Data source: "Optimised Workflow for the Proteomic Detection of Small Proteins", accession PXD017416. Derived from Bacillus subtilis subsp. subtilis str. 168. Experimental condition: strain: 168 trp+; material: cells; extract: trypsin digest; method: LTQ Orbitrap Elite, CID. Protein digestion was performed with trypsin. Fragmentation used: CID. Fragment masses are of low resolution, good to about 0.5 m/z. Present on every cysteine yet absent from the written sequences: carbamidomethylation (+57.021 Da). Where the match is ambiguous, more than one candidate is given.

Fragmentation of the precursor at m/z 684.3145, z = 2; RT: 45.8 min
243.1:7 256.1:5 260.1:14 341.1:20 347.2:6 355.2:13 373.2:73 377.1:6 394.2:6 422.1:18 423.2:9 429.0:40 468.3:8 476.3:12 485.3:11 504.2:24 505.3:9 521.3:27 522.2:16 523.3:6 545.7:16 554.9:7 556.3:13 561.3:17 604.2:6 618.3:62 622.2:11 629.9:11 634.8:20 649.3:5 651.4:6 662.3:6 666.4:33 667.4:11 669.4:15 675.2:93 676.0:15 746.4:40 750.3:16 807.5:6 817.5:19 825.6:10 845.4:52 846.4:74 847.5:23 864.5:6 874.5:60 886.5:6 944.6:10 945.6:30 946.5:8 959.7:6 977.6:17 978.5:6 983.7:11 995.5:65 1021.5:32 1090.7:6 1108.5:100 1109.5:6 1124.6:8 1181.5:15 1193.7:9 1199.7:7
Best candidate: VCSFGAQGGMPTR
ID confidence: 99%
Alternatives: none close
Modified residues: only the fixed ones
Elemental formula: C56H90N18O18S2
Calculated mass: 1366.6122 Da
Precursor mass error: +1.6 ppm
Intensity explained: 62%
Bond coverage: 10 of 12
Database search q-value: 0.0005
Source protein: Ribokinase (rbsK, P36945)
Protein positions: 273-285
Protein's organism: Bacillus subtilis
Neutral mass: 1366.614 Da
Order not shown by the fragments: P11-R13
Peak identities:
b2-NH3	243.1
b2	260.1
b3	347.2
y3-H2O	355.2
y3	373.2
b4-H2O	476.3
y4	504.2
y4 13C	505.3
y11^2+	554.9
y5	561.3
b6-H2O	604.2
y6	618.3
b6	622.2
y12^2+	634.8
precursor-H2O^2+	675.2
y7	746.4
b7	750.3
b8	807.5
y8	817.5
b9-H2O	846.4
b9-H2O 13C	847.5
b9	864.5
y9	874.5
b10	995.5
y10	1021.5
y11	1108.5
y11 13C	1109.5